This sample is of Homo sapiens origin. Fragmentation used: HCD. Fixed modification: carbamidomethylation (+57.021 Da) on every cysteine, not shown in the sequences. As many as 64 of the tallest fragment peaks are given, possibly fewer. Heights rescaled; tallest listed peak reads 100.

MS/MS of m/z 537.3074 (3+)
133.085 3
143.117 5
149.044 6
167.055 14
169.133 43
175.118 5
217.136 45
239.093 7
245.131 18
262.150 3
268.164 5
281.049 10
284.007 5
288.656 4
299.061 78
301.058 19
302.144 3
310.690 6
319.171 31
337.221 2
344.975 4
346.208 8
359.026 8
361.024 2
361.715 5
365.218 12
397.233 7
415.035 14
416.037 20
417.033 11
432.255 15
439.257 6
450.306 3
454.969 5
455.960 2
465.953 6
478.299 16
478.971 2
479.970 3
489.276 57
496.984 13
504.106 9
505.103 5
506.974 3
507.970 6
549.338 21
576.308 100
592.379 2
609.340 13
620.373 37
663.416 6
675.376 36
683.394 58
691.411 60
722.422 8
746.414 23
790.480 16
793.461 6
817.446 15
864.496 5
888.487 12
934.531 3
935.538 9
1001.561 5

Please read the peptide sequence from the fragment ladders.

The precursor ion at m/z 537.3074 carries charge 3+, so its neutral mass is 1608.900 Da.

y ladder from the C-terminus, baseline water + proton = 19.018:
y1 175.118: +156.100 = R
y2 262.150: +87.032 = S
y3 319.171: +57.021 = G
y4 432.255: +113.084 = L/I
y5 489.276: +57.021 = G
y6 576.308: +87.032 = S
y7 675.376: +99.068 = V
y8 746.414: +71.038 = A
y9 817.446: +71.032 = A
y10 888.487: +71.041 = A
y11 1001.561: +113.074 = L/I
Intact peptide (MH+) less the final y ion: 608.35 = an unread stretch

b series from the N-terminal end, starting value H+ (1.007):
b2 245.131: +244.124 = possibly F + P, or L/I + M
b? 609.340: +364.209 = an unread stretch
b? 722.422: +113.082 = L/I
b? 793.461: +71.039 = A
b? 864.496: +71.035 = A
b? 935.538: +71.042 = A

That gives {244.124}{364.209}LAAAVSGLGSR; these steps do not settle the rest. L stands for leucine or isoleucine, which have the same mass.

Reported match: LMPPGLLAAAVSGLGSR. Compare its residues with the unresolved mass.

LM accounts for the 244.124 gap (calc. 244.125).
PPGL accounts for the 364.209 gap (calc. 364.211).
The peptide's calculated mass is 1608.902 Da.

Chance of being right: 99%
Explained peaks:
- 175.118: y1
- 262.150: y2
- 319.171: y3
- 432.255: y4
- 489.276: y5
- 576.308: y6
- 288.656: y6(2+)
- 675.376: y7
- 746.414: y8
- 817.446: y9
- 888.487: y10
- 1001.561: y11
- 683.394: y15(2+)
- 245.131: b2
- 609.340: b6
- 722.422: b7
- 793.461: b8
- 864.496: b9
- 935.538: b10
- 302.144: y3-NH3
- 217.136: a2
- 268.164: internal PGL
- 365.218: internal PPGL
- 478.299: internal PPGLL
- 549.338: internal PPGLLA